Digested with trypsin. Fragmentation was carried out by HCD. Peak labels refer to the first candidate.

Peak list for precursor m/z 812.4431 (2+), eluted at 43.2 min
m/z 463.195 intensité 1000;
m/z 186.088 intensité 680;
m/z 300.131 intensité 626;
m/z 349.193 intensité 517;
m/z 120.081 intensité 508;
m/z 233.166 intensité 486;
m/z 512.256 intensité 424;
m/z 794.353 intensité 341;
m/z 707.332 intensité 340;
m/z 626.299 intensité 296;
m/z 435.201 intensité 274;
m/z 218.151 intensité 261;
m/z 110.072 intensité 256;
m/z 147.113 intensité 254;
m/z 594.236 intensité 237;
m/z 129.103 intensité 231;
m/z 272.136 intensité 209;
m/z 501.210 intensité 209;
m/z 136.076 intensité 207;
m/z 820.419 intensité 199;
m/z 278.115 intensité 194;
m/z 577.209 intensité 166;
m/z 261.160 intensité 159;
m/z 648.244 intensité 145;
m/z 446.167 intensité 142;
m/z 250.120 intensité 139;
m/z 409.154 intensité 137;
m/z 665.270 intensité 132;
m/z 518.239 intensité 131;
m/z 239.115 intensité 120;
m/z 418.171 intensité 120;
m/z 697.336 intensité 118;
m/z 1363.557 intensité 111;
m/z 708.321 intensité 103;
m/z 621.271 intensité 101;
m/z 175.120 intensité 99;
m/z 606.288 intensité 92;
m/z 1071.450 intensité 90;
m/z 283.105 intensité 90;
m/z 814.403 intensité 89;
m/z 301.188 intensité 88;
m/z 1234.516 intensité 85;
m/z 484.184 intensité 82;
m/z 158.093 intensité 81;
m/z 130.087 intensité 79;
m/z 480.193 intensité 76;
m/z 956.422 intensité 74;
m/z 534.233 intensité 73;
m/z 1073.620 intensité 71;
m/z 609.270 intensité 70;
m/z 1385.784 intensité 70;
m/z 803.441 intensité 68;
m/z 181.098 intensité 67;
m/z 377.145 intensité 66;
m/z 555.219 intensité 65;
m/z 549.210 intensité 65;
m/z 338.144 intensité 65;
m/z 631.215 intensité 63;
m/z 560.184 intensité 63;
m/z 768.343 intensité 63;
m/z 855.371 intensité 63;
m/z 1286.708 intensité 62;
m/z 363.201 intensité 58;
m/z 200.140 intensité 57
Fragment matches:
m/z 175.120: y1
m/z 363.201: y3
m/z 1286.708: y12
m/z 1385.784: y13
m/z 239.115: b2
m/z 158.093: y1-NH3
m/z 435.201: b4-NH3
m/z 803.441: parent-H2O^2
m/z 110.072: immonium H
Call: HTVNVNLVGVIDSTR
How sure: 0.90
Modified residues: none
Formula: C69H118N22O23
Calculated mass: 1622.8740 Da
Bond coverage: 4 of 14
Order not fixed by the main ion series: H1-T2, N4-D12, S13-T14
Probably co-isolated: FIEYDTSFSEEEK (2+), giving y1 147.113, b2 261.160, y5 621.271, y6 768.343, y7 855.371, y8 956.422, y9 1071.450, y10 1234.516, y11 1363.557